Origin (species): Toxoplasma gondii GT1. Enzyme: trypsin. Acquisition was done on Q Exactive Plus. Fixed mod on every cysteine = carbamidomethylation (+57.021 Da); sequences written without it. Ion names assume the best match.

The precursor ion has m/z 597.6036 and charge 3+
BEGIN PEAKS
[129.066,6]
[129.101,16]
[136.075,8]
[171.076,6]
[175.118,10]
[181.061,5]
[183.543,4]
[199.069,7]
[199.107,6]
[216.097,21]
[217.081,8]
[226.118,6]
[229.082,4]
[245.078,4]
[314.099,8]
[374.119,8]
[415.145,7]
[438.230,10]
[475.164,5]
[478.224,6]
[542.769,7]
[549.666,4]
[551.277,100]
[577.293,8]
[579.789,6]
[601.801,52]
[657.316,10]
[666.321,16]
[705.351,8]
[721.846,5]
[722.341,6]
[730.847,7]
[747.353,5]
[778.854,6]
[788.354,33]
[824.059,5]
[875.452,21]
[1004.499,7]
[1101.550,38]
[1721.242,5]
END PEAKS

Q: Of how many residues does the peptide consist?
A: Residue count: 15.

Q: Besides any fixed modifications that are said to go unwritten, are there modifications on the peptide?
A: The answer is no.

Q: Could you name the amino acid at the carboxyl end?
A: Lysine (K)

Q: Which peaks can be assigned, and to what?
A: 577.293 y4; 705.351 y5 +Q; 875.452 y7 +GL; 438.230 y7++; 1004.499 y8 +E; 1101.550 y9 +P; 551.277 y9++; 601.801 y10++ +T; 666.321 y11++ +E; 730.847 y12++ +E; 788.354 y13++ +D; 216.097 b2 +TN; 129.101 y1-H2O; 542.769 y9-NH3++; 657.316 y11-H2O++; 721.846 y12-H2O++; 722.341 y12-NH3++; 199.069 b2-NH3; 314.099 b3-NH3; 199.107 internal TP; 217.081 internal DE-CO; 245.078 internal DE; 374.119 internal DEE; 475.164 internal DEET

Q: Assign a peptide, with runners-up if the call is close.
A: {"TNDEETPEGLQNCRK": "99%"}